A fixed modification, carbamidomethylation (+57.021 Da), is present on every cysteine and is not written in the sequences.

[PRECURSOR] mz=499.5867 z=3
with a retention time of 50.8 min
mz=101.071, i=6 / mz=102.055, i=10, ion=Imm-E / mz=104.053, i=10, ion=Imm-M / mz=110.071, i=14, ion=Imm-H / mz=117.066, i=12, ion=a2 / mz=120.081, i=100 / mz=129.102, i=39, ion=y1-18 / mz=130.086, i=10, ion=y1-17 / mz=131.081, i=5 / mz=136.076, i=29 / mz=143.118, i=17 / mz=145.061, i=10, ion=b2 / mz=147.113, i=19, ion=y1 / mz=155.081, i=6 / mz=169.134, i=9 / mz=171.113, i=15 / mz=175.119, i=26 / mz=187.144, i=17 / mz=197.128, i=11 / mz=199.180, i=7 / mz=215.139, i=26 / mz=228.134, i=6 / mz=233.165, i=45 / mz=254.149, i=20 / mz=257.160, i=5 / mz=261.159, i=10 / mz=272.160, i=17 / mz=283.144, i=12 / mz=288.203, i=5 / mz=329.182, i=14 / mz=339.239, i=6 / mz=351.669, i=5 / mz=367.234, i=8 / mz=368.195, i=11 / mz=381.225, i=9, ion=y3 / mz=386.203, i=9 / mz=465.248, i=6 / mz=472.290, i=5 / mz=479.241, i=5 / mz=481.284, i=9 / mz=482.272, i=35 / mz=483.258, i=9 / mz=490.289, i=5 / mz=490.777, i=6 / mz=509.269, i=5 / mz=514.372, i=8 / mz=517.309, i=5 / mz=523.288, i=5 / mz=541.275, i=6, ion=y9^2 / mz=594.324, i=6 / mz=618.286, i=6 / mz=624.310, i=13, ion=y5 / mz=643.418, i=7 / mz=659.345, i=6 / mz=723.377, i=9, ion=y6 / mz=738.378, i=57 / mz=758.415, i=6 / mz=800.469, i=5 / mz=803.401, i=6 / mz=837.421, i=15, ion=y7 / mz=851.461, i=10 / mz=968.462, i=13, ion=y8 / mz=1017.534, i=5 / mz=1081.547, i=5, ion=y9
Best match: GSGTILMNVENPHK - 99%
Formula: C63H105N19O21S; Cleavages seen: 8 of 13; Order not fixed by the main ion series: G1-S2, G3-I5, E10-N11, P12-H13

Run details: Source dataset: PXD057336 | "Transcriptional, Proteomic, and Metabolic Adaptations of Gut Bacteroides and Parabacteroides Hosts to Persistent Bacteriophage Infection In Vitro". Proteolytic enzyme: trypsin. Mass spectrometer Orbitrap Exploris 480, fragmentation HCD.